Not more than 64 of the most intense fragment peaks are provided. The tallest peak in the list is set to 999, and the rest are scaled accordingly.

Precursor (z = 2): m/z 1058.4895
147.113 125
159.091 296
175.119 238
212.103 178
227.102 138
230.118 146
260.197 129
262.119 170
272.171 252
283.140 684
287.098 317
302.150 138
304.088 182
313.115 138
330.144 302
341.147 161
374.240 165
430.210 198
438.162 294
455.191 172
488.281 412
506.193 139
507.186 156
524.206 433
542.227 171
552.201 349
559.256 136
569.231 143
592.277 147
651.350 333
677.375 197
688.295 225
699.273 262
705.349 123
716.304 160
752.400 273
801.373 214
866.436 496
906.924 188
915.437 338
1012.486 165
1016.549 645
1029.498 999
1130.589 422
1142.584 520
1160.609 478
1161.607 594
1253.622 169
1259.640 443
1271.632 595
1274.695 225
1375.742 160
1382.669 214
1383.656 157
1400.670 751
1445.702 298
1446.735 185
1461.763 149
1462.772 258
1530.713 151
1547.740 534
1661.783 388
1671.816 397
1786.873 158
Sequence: DGNPANFEEIYNTYNNLK
Match confidence: 0.99
Other possibilities: none
Calculated monoisotopic mass: 2114.9545 Da | Bond coverage: 14 of 17 | Observed mass: 2114.964 Da | Residues whose order the peaks leave open: D1-N3, P4-A5
What each peak is:
  147.113 y1
  212.103 int. NP
  260.197 y2
  262.119 int. NF
  283.140 int. NPA
  287.098 b3
  374.240 y3
  430.210 int. PANF
  438.162 b5-NH3
  455.191 b5
  488.281 y4
  542.227 int. YNTY
  552.201 b6-NH3
  569.231 b6
  651.350 y5
  688.295 int. PANFEE
  699.273 b7-NH3
  716.304 b7
  752.400 y6
  866.436 y7
  906.924 y15-NH3²⁺
  915.437 y15²⁺
  1012.486 y8-NH3
  1029.498 y8
  1142.584 y9
  1253.622 y10-H2O
  1271.632 y10
  1382.669 y11-H2O
  1383.656 y11-NH3
  1400.670 y11
  1530.713 y12-NH3
  1547.740 y12
  1661.783 y13

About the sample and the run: Sampled organism(s): Maribacter sp. MAR_2009_72. Sample details: strain: MAR_2009_72 (DSM 29384); material: cells; medium: HaHa_100V with 0.3 g/L casamino acids; treatment: galactose; dose: 2 g/L; time: harvest at OD600 0.25. Protease used: trypsin. Measured on Q Exactive HF (HCD).